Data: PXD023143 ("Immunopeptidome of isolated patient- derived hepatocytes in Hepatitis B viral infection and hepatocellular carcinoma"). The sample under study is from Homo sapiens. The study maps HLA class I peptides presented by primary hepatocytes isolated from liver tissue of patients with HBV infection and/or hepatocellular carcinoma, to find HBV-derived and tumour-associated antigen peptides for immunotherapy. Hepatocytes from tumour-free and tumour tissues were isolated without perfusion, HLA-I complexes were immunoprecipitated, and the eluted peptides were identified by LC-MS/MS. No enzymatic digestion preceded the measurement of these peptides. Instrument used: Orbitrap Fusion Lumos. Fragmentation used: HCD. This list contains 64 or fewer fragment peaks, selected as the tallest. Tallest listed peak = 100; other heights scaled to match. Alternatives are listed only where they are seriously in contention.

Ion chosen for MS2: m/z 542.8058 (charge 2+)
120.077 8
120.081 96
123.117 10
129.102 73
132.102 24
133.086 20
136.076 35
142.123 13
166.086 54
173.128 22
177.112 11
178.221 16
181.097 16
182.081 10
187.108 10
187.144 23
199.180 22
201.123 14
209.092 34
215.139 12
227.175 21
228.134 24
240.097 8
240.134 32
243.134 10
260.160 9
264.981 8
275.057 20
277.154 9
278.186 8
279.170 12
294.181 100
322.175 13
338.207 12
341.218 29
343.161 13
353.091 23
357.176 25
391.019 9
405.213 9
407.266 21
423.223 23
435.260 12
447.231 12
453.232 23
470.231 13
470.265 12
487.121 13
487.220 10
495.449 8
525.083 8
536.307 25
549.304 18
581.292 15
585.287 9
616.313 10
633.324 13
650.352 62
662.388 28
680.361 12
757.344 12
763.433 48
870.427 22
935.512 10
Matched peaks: 120.081 [F immonium], 166.086 [y1], 181.097 [a2], 199.180 [internal-IL-CO], 209.092 [b2], 215.139 [internal-LE-CO], 227.175 [internal-IL], 228.134 [internal-LN], 243.134 [internal-LE], 277.154 [y2-NH3], 294.181 [y2], 322.175 [b3], 341.218 [internal-ILN], 357.176 [internal-NLE], 405.213 [y3-H2O], 407.266 [a4], 423.223 [y3], 435.260 [b4], 536.307 [y4], 549.304 [b5], 633.324 [y5-NH3], 650.352 [y5], 662.388 [b6], 763.433 [y6]
Peptide call: (-17.03)-QPILNLEKF
ID confidence: confident, 99%
Next best: none
Elemental formula: C52H81N11O14
Calculated mass: 1083.5964 Da
Precursor error: +0.6 ppm
Backbone bonds with an ion: 7 of 8
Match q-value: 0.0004
Protein match: MAP kinase-activating death domain protein (MADD, Q8WXG6)
Location: 440-448
Organism: Homo sapiens